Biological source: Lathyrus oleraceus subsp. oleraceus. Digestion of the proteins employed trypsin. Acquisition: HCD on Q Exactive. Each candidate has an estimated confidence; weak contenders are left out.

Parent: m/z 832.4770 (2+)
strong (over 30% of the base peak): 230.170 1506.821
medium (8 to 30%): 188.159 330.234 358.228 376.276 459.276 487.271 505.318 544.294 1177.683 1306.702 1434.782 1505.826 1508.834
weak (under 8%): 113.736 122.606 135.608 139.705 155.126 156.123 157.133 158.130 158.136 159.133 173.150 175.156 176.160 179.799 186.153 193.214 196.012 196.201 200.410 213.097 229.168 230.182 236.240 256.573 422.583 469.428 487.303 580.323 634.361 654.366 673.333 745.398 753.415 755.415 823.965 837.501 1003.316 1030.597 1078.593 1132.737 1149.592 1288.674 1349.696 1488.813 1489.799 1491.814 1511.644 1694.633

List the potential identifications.
(tmt)-QEGEK(tmt)EEK(tmt) - 99%

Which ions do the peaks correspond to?
376.28 y1
505.32 y2
634.36 y3
1177.68 y6
358.23 b1
487.27 b2
544.29 b3
673.33 b4
1030.60 b5
580.32 b6++
1288.67 b7
487.30 y2-H2O
330.23 a1
459.28 a2
823.97 precursor-NH3++
230.17 whole tag

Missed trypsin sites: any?
1; cleavage was missed after K5.

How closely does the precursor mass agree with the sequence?
From the calculated m/z, 832.4771, an error of -0.2 ppm follows.

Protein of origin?
Convicilin (CVCA, P13915, Pisum sativum), residues 47 to 54 (not unique: other genes encoding it, 5).

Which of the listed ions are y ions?
y1, y2, y3 and y6.